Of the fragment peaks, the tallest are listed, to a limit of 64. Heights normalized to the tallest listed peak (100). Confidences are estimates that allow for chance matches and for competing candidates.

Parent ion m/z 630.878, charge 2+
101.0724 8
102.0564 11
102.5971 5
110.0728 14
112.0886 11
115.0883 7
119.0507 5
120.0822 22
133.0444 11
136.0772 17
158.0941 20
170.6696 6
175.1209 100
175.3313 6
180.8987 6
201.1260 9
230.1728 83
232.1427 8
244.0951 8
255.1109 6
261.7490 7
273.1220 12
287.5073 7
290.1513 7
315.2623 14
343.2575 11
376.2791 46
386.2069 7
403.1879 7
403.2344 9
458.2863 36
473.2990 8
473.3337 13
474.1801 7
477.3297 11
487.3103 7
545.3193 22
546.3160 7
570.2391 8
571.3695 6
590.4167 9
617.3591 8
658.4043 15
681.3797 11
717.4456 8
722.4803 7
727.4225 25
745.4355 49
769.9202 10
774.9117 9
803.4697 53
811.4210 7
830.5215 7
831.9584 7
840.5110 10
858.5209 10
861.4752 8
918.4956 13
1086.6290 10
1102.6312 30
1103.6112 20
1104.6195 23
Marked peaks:
- immonium R-NH3, 112.0886
- y1-NH3, 158.0941
- y1, 175.1209
- int(SL), 201.1260
- tag ion, 230.1728
- y2-NH3, 273.1220
- y2, 290.1513
- a1, 315.2623
- b1, 343.2575
- y3-NH3, 386.2069
- int(DSLS), 403.1879
- y3, 403.2344
- b2, 458.2863
- b3, 545.3193
- b4, 658.4043
- a5, 717.4456
- b5-H2O, 727.4225
- b5, 745.4355
- y7, 803.4697
- a6, 830.5215
- b6-H2O, 840.5110
- b6, 858.5209
- y8, 918.4956
- b8, 1086.6290
Call: (tmt)-LDSLSILDR - 99%
PTMs: a TMT 6/10/11-plex tag on the N-terminus
Molecular formula: C52[13C]4H98N13[15N]O18
Monoisotopic mass: 1259.7288 Da
Share of listed intensity explained: 57%
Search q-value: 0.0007
Measured neutral mass: 1259.741 Da

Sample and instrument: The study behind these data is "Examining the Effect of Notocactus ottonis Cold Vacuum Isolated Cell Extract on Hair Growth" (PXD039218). Topical application of a cactus (Notocactus ottonis) cell extract, minoxidil (positive control) or vehicle was tested for hair growth in mice. Back skin was sampled at 1, 2 and 3 weeks for TMT-based proteomics. Conditions of this sample: organism: Mus musculus; material: skin; treatment: vehicle (propylene glycol, ethanol, water); time: 1 week; fraction: 4. Enzyme used for proteolysis: trypsin. Run on Q Exactive, fragmented with HCD.